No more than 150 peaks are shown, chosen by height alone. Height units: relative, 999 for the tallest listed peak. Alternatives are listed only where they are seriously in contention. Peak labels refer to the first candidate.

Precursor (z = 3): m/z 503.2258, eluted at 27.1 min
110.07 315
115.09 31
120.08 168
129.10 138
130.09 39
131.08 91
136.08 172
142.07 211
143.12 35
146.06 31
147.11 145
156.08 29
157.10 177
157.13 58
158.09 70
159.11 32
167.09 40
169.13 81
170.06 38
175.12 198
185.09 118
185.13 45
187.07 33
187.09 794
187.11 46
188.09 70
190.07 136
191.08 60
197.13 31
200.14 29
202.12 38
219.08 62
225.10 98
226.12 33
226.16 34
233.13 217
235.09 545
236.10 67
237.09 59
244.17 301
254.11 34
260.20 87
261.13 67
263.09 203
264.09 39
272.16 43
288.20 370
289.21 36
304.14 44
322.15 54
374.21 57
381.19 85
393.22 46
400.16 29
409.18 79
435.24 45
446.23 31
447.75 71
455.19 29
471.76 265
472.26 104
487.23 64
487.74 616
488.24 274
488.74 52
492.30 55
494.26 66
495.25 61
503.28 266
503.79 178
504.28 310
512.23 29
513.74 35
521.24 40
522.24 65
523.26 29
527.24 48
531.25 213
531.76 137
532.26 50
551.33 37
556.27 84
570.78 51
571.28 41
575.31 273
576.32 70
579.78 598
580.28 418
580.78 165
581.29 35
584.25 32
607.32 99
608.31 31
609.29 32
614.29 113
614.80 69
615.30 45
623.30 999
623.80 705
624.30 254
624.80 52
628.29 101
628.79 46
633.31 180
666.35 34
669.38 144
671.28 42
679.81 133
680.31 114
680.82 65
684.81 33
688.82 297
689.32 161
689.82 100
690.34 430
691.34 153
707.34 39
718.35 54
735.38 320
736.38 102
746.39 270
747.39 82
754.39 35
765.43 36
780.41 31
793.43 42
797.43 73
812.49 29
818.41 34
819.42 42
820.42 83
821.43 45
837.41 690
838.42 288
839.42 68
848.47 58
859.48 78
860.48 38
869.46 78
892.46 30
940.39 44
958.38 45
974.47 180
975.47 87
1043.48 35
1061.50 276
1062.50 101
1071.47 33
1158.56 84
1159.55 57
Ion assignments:
- 110.07: H immonium
- 120.08: F immonium
- 157.10: int SP-CO
- 158.09: y1-NH3
- 175.12: y1
- 185.09: int SP
- 191.08: int MS-CO
- 219.08: int MS
- 225.10: int SH
- 235.09: a2
- 236.10: a2 iso1
- 263.09: b2
- 264.09: b2 iso1
- 288.20: y2
- 289.21: y2 iso1
- 304.14: int PSH-H2O
- 322.15: int PSH
- 400.16: int HFD
- 409.18: int SPSH
- 487.74: y8^2
- 488.24: y8^2 iso1
- 488.74: y8^2 iso2
- 531.25: y9^2
- 531.76: y9^2 iso1
- 532.26: y9^2 iso2
- 570.78: y10-H2O^2
- 571.28: y10-H2O^2 iso1
- 575.31: y5
- 576.32: y5 iso1
- 579.78: y10^2
- 580.28: y10^2 iso1
- 580.78: y10^2 iso2
- 581.29: y10^2 iso3
- 614.29: y11-H2O^2
- 623.30: y11^2
- 623.80: y11^2 iso1
- 624.30: y11^2 iso2
- 624.80: y11^2 iso3
- 679.81: y12-H2O^2
- 680.31: y12-H2O^2 iso1
- 688.82: y12^2
- 689.32: y12^2 iso1
- 689.82: y12^2 iso2
- 690.34: y6
- 837.41: y7
- 838.42: y7 iso1
- 839.42: y7 iso2
- 974.47: y8
- 975.47: y8 iso1
- 1043.48: y9-H2O
- 1061.50: y9
- 1062.50: y9 iso1
- 1158.56: y10
Interpretation: MMSPSHFDASELR
Reliability: high
Formula: C63H98N18O21S2; Calculated mass: 1506.6595 Da; Matched intensity: 57%; Cleavages seen: 10 of 12; Precursor neutral mass: 1506.656 Da

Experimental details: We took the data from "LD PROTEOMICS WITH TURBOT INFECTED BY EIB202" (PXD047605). Sampled organism(s): Scophthalmus maximus. Recorded for this sample: material: liver lipid droplets; time: 48 hours post-injection; treatment: PBS injection (control). Protease for the digest: trypsin. Peptides were fragmented with HCD and the spectra were recorded on Q Exactive HF.